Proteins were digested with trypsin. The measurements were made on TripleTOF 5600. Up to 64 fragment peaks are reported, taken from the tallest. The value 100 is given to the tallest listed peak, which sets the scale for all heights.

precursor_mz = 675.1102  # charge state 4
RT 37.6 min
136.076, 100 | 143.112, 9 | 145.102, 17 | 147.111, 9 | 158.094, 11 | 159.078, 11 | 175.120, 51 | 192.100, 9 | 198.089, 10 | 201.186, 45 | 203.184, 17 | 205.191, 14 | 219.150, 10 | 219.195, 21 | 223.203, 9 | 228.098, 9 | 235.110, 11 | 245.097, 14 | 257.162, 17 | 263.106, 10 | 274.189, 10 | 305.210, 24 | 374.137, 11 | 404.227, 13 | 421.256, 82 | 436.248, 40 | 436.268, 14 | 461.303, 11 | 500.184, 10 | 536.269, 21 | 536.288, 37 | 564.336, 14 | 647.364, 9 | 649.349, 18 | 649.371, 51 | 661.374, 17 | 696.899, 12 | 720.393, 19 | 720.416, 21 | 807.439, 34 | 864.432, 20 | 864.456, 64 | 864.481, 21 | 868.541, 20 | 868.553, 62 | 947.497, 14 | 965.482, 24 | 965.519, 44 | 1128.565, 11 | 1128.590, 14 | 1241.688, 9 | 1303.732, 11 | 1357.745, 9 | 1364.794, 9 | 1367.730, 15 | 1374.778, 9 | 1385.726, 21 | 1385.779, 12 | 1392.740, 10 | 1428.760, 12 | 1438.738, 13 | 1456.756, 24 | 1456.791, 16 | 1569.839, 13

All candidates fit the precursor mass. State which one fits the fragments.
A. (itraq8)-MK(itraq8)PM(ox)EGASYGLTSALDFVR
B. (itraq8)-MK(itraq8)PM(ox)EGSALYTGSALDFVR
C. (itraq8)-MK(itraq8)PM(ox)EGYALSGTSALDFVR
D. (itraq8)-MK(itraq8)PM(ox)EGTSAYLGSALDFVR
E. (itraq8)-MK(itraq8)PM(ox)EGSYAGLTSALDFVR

Option B. b and y ions matched to peaks: 13 for A, 18 for B, 13 for C, 13 for D and 13 for E.

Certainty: 98%
Peak labels: 175.120: y1, 274.189: y2, 421.256: y3, 536.288: y4, 649.371: y5, 720.393: y6, 807.439: y7, 404.227: y7^2+, 864.456: y8, 965.519: y9, 1128.565: y10, 1456.756: y14, 436.248: b1, 868.553: b2, 1241.688: b5, 1385.726: b7, 1456.791: b8, 1569.839: b9, 158.094: y1-NH3, 257.162: y2-NH3, 947.497: y9-H2O, 1367.730: b7-H2O, 1438.738: b8-H2O, 1357.745: a7, 159.078: int. SA, 235.110: int. DF-CO, 245.097: int. PM(ox), 263.106: int. DF, 374.137: int. PM(ox)E, 136.076: immonium Y